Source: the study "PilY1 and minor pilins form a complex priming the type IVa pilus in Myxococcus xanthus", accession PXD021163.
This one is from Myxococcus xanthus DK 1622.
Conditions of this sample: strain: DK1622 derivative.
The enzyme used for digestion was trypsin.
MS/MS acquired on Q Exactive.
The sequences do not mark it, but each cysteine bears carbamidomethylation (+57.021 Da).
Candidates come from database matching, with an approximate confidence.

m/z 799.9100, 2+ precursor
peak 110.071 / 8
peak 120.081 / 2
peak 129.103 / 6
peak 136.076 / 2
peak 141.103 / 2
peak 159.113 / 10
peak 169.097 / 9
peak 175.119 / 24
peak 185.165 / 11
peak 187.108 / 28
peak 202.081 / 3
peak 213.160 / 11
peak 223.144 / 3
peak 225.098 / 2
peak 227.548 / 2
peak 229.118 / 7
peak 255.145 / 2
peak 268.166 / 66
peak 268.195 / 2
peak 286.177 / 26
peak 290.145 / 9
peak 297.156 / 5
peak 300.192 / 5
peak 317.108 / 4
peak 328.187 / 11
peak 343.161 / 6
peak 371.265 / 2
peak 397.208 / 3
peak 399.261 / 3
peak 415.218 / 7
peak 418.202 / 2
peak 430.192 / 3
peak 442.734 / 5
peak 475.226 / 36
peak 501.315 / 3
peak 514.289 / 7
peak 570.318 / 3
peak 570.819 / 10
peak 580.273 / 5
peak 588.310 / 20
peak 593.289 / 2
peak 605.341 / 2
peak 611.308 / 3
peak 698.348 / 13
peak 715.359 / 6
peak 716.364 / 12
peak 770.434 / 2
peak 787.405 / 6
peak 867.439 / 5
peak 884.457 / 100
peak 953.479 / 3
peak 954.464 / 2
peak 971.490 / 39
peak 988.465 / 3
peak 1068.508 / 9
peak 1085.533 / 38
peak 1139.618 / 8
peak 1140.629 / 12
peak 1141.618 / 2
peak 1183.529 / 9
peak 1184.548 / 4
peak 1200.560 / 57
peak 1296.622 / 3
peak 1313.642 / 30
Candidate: VSVLDNSPAQLGQDR - 0.99
Mods: none; Elemental formula: C66H111N21O25; Theoretical neutral mass: 1597.8060 Da; Error: -0.3 ppm; Intensity explained: 86%; Bond coverage: 13 of 14; Species: Myxococcus xanthus; Order taken from the database: V1-S2
What each peak is: 159.11: a2, 169.10: b2-H2O, 175.12: y1, 185.17: VL-CO internal, 187.11: b2, 202.08: NS internal, 213.16: VL internal, 229.12: LD internal, 268.17: b3-H2O, 286.18: b3, 290.15: y2, 297.16: PAQ internal, 300.19: SVL internal, 317.11: DNS internal, 328.19: VLD internal, 343.16: LDN internal, 371.27: a4, 399.26: b4, 415.22: SVLD internal, 418.20: y3, 430.19: LDNS internal, 442.73: y8^2, 475.23: y4, 514.29: b5, 588.31: y5, 611.31: b6-NH3, 715.36: b7, 716.36: y6, 787.41: y7, 867.44: y8-NH3, 884.46: y8, 953.48: y9-H2O, 954.46: y9-NH3, 971.49: y9, 1068.51: y10-NH3, 1085.53: y10, 1183.53: y11-NH3, 1200.56: y11, 1296.62: y12-NH3, 1313.64: y12